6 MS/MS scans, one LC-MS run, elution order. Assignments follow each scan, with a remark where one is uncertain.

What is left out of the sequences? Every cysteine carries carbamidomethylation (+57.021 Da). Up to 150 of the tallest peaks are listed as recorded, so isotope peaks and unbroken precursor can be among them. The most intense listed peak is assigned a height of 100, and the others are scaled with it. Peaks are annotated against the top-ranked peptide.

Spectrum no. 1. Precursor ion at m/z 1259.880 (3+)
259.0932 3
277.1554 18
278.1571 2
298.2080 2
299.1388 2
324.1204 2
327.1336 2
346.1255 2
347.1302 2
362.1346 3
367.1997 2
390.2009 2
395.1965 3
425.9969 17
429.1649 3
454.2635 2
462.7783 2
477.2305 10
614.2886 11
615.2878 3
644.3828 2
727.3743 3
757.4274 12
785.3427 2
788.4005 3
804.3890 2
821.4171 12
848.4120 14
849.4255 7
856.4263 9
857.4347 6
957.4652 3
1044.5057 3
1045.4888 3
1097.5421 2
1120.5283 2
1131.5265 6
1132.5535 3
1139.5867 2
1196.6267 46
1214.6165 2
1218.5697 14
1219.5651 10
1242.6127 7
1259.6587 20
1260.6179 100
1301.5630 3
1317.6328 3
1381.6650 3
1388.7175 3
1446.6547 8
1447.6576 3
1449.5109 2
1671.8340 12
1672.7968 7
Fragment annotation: 390.2009: y(3) +NEK | 477.2305: y(4) +S | 614.2886: y(5) +H | 727.3743: y(6) +L | 856.4263: y(7) +E | 957.4652: y(8) +T | 1044.5057: y(9) +S | 1131.5265: y(10) +S | 1218.5697: y(11) +S | 1317.6328: y(12) +V | 1446.6547: y(13) +E | 1671.8340: y(15) +PK | 1301.5630: y(23)++ | 277.1554: b(2) +IY | 785.3427: b(6) | 299.1388: y(5)-NH3++ | 346.1255: internal-SEE | 454.2635: internal-PKEV | 278.1571: b(2) iso1 | 615.2878: y(5) iso1 | 857.4347: y(7) iso1 | 1219.5651: y(11) iso1 | 1447.6576: y(13) iso1
Interpretation: IYYSEETSSDQGNEDEEEPKEVSSSTELHSNEK isolated at M+1 - fairly high
Intensity explained: 32%

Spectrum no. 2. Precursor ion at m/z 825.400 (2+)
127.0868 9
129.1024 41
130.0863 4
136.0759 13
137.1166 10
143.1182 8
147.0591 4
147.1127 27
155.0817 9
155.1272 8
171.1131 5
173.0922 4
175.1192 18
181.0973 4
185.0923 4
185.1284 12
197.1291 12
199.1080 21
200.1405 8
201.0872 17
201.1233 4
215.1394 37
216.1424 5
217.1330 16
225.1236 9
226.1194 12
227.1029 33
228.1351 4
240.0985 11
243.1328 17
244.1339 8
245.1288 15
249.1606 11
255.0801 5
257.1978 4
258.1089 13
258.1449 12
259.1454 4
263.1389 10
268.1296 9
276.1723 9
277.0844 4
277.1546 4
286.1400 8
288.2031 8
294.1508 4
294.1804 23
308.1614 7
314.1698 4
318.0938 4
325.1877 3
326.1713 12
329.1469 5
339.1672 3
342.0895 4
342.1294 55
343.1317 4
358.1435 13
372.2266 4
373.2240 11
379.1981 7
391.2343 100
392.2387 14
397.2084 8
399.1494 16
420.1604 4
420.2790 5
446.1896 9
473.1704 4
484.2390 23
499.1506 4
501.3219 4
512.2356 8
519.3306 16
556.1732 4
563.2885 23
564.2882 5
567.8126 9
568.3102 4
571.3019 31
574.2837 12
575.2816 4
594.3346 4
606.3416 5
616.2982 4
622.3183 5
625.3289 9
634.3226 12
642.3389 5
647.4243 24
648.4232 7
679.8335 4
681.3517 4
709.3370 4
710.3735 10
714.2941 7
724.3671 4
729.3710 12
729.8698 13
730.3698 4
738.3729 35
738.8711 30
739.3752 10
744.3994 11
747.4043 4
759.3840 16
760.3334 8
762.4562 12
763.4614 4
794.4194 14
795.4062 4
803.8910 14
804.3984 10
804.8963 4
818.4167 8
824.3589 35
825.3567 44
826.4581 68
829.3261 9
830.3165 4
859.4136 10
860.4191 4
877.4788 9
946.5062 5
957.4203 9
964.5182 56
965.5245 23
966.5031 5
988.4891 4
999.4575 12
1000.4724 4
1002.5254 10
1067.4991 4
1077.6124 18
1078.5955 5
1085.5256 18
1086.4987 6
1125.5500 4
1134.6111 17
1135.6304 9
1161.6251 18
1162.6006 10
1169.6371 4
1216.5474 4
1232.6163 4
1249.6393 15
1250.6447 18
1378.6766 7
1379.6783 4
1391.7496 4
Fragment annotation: 147.1127: y(1) +K | 294.1804: y(2) +F | 391.2343: y(3) +P | 519.3306: y(4) +K | 647.4243: y(5) +K | 762.4562: y(6) +D | 877.4788: y(7) +D | 964.5182: y(8) +S | 1077.6124: y(9) +L | 1134.6111: y(10) +G | 567.8126: y(10)++ | 1249.6393: y(11) +D | 625.3289: y(11)++ | 1378.6766: y(12) +E | 738.3729: y(13)++ +P | 129.1024: y(1)-H2O | 130.0863: y(1)-NH3 | 276.1723: y(2)-H2O | 277.1546: y(2)-NH3 | 373.2240: y(3)-H2O | 501.3219: y(4)-H2O | 946.5062: y(8)-H2O | 1232.6163: y(11)-NH3 | 729.3710: y(13)-H2O++ | 729.8698: y(13)-NH3++ | 147.0591: a(1) | 258.1449: internal-GLS | 286.1400: internal-DGL | 318.0938: internal-SDD | 342.1294: internal-PED | 372.2266: internal-DKK | 399.1494: internal-PEDG | 446.1896: internal-SDDK | 512.2356: internal-PEDGL | 259.1454: internal-GLS iso1 | 343.1317: internal-PED iso1 | 392.2387: y(3) iso1 | 568.3102: y(10)++ iso1 | 648.4232: y(5) iso1 | 730.3698: y(13)-NH3++ iso1 | 738.8711: y(13)++ iso1 | 739.3752: y(13)++ iso2 | 763.4614: y(6) iso1 | 965.5245: y(8) iso1 | 1250.6447: y(11) iso1 | 1379.6783: y(12) iso1
Interpretation: [+43.0058]-MPEDGLSDDKKPFK - high
Intensity explained: 41%

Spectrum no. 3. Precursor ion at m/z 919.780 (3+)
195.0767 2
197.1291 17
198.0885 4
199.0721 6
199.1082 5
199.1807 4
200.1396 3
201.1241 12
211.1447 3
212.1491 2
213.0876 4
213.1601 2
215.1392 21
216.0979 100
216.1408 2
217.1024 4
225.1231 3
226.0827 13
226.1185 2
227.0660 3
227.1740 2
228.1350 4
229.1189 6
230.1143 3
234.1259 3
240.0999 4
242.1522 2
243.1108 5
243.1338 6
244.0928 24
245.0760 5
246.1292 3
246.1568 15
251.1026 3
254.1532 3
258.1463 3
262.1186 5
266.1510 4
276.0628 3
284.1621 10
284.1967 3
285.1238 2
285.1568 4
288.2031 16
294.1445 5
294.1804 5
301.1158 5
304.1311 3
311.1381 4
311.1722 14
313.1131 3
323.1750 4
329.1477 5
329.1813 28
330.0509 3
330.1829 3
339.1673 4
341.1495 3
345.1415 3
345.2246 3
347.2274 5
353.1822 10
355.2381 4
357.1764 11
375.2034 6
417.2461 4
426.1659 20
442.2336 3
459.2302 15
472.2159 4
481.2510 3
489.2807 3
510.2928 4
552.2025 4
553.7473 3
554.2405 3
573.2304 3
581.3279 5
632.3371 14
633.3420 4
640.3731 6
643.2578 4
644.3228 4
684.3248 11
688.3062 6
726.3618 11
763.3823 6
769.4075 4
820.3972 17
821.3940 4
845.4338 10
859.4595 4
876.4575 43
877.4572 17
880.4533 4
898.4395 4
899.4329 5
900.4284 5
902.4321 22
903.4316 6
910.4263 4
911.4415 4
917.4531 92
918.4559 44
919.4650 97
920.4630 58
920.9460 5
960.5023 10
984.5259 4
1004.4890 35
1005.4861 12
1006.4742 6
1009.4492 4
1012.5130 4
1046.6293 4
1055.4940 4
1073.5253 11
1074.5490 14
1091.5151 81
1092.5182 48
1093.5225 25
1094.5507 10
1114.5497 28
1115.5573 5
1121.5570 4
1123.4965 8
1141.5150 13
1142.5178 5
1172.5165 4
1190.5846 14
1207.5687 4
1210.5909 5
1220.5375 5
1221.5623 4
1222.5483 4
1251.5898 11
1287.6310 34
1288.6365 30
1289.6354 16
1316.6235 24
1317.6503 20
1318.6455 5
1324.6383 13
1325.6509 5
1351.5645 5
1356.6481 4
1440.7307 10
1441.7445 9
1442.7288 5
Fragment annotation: 288.2031: y(2) +LR | 417.2461: y(3) +E | 632.3371: y(5) +SQ | 763.3823: y(6) +M | 820.3972: y(7) +G | 917.4531: y(8) +P | 459.2302: y(8)++ | 1004.4890: y(9) +S | 1091.5151: y(10) +S | 1190.5846: y(11) +V | 1287.6310: y(12) +P | 644.3228: y(12)++ | 216.0979: b(2) +SQ | 329.1813: b(3) +L | 640.3731: b(6) +PTL | 769.4075: b(7) +E | 899.4329: y(8)-H2O | 900.4284: y(8)-NH3 | 198.0885: b(2)-H2O | 199.0721: b(2)-NH3 | 311.1722: b(3)-H2O | 197.1291: internal-PV | 199.1082: internal-PT | 211.1447: internal-LP | 215.1392: internal-TL | 225.1231: internal-LE-H2O | 230.1143: internal-TQ | 242.1522: internal-QL | 243.1108: internal-QN | 243.1338: internal-LE | 244.0928: internal-QD | 266.1510: internal-PVS-H2O | 284.1621: internal-PVS | 301.1158: internal-QDG | 329.1477: internal-SSPG | 345.1415: internal-SQE | 684.3248: internal-PTLEQD | 216.1408: internal-TL iso1 | 217.1024: b(2) iso1 | 330.1829: b(3) iso1 | 633.3420: y(5) iso1 | 821.3940: y(7) iso1 | 918.4559: y(8) iso1 | 1005.4861: y(9) iso1 | 1092.5182: y(10) iso1 | 1093.5225: y(10) iso2 | 1288.6365: y(12) iso1 | 1289.6354: y(12) iso2
Interpretation: SQLPTLEQDGGTQNPVSSPGMSQELR isolated at M+1 - fairly high
Intensity explained: 50%

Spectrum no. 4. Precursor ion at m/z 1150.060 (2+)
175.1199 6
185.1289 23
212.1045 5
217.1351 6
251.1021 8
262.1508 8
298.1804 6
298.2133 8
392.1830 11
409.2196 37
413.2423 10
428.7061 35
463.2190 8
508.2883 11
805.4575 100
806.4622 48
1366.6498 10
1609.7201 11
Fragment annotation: 175.1199: y(1) +R | 262.1508: y(2) +S | 409.2196: y(3) +F | 508.2883: y(4) +V | 805.4575: y(7) +PSL | 1609.7201: y(14) | 185.1289: b(2) +AL | 298.2133: b(3) +L | 413.2423: b(4) +D | 392.1830: internal-LDY | 806.4622: y(7) iso1
Interpretation: ALLDYLDENTETDPSLVFSR isolated at M+1 - medium; alternatively ALLDYLDEN[+0.9840]TETDPSLVFSR - very low
Deamidation and a 13C precursor both add about 1 Da.

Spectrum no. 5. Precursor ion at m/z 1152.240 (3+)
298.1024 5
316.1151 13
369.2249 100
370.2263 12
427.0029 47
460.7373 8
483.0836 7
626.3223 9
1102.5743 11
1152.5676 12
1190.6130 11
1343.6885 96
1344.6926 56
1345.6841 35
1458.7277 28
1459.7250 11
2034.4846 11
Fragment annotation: 369.2249: y(3) +PPR | 626.3223: y(5) +QE | 1102.5743: y(9) | 1343.6885: y(12) +PGS | 1458.7277: y(13) +D | 316.1151: b(3) +EDA | 298.1024: b(3)-H2O | 370.2263: y(3) iso1 | 1344.6926: y(12) iso1 | 1459.7250: y(13) iso1
Interpretation: EDAITQQNTIQNEAVNLLDPGSSYLLQEPPR isolated at M+1 - very low; alternatively EDAITQQNTIQNEAVN[+0.9840]LLDPGSSYLLQEPPR - very low; alternatively EDAITQQN[+0.9840]TIQNEAVNLLDPGSSYLLQEPPR - very low; alternatively EDAITQQNTIQN[+0.9840]EAVNLLDPGSSYLLQEPPR - very low

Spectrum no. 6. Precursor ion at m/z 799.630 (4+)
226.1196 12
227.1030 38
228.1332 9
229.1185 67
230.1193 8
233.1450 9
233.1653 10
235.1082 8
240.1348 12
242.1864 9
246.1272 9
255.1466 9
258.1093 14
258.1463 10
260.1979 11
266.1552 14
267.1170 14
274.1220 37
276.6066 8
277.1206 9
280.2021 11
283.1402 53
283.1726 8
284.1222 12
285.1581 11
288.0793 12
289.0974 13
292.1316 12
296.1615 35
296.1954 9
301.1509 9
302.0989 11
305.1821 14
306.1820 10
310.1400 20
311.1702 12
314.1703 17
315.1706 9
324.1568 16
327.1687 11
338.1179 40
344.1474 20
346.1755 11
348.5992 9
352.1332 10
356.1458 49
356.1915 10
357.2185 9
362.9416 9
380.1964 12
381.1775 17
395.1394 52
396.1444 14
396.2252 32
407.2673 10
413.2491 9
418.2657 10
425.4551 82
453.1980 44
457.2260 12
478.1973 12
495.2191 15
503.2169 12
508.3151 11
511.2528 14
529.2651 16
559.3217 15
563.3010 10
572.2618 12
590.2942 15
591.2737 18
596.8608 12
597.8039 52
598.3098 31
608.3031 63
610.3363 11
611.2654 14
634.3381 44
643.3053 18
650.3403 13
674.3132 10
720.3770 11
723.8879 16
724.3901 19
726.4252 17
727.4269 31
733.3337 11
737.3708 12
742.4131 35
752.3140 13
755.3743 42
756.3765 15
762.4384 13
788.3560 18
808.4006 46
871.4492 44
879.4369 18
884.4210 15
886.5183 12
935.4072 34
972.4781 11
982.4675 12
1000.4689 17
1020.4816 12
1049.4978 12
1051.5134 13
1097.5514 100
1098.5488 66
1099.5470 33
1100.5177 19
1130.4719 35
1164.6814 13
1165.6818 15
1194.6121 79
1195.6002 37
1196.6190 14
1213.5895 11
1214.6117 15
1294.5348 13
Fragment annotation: 260.1979: y(2) +IK | 407.2673: y(3) +F | 508.3151: y(4) +T | 742.4131: y(6) +FS | 871.4492: y(7) +E | 1097.5514: y(9) +PE | 1194.6121: y(10) +P | 597.8039: y(10)++ | 310.1400: b(3) +DPP | 381.1775: b(4) +A | 495.2191: b(5) +N | 608.3031: b(6) +L | 755.3743: b(7) +F | 884.4210: b(8) +E | 1130.4719: b(10) +DM | 242.1864: y(2)-H2O | 724.3901: y(6)-H2O | 292.1316: b(3)-H2O | 478.1973: b(5)-NH3 | 590.2942: b(6)-H2O | 591.2737: b(6)-NH3 | 737.3708: b(7)-H2O | 283.1402: internal-PAN | 301.1509: internal-KDG | 302.0989: internal-DGE | 324.1568: internal-PPE | 356.1458: internal-PEE | 380.1964: internal-PPAN | 396.2252: internal-PANL | 453.1980: internal-PPEE | 503.2169: internal-PEEF | 598.3098: y(10)++ iso1 | 756.3765: b(7) iso1 | 1098.5488: y(9) iso1 | 1099.5470: y(9) iso2
Interpretation: DPPANLFEDMDLNKDGEVPPEEFSTFIK isolated at M+1 - fairly high
Intensity explained: 42%

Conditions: Sample organism: Homo sapiens. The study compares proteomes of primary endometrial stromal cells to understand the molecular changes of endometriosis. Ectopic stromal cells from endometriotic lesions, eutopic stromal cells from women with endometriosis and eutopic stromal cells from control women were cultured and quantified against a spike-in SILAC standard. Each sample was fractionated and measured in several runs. Recorded for this sample: material: eutopic endometrial stromal cells; clinical group: control (no endometriosis); method: SILAC spike-in standard, Q Exactive LC-MS/MS. Protein cleavage by trypsin. Method used for fragmentation: HCD.